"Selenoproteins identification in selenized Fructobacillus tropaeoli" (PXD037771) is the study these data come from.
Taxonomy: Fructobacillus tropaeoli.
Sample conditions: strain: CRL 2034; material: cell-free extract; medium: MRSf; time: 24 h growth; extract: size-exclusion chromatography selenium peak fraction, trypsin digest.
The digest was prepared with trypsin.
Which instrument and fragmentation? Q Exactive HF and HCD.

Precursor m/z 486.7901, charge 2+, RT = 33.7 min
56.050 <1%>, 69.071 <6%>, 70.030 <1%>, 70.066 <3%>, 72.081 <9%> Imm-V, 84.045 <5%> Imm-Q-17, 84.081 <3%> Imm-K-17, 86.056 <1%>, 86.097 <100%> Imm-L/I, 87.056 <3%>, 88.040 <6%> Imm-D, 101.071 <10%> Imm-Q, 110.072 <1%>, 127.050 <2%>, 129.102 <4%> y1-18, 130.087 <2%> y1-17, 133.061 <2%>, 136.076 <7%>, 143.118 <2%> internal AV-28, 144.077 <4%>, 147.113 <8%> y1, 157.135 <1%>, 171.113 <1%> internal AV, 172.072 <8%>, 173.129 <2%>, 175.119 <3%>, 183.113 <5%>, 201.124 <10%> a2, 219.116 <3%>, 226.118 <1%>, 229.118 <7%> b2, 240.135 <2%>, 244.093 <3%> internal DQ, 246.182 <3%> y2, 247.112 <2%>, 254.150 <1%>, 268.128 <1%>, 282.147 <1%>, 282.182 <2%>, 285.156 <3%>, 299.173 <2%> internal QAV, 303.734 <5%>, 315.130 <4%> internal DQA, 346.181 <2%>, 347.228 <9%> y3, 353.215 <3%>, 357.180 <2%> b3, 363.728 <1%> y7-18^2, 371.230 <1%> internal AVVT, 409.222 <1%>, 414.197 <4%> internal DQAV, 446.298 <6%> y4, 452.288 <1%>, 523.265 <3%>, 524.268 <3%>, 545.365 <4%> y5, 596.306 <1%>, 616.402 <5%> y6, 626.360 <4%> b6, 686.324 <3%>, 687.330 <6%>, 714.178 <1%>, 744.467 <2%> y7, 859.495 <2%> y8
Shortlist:
1) IDQAVVTVK (99%)
Chemical formula: C43H77N11O14
Mass error: +0.5 ppm
Matched intensity: 69%
Bonds covered: 8 of 8
Observed mass: 971.566 Da
Order not shown by the fragments: none
Probably co-isolated: NGLYNAYR, charge 2, m/z 485.74; its peaks: b2 172.07, y1 175.12, b3 285.16, y3 409.22, y4 523.27, y5 686.32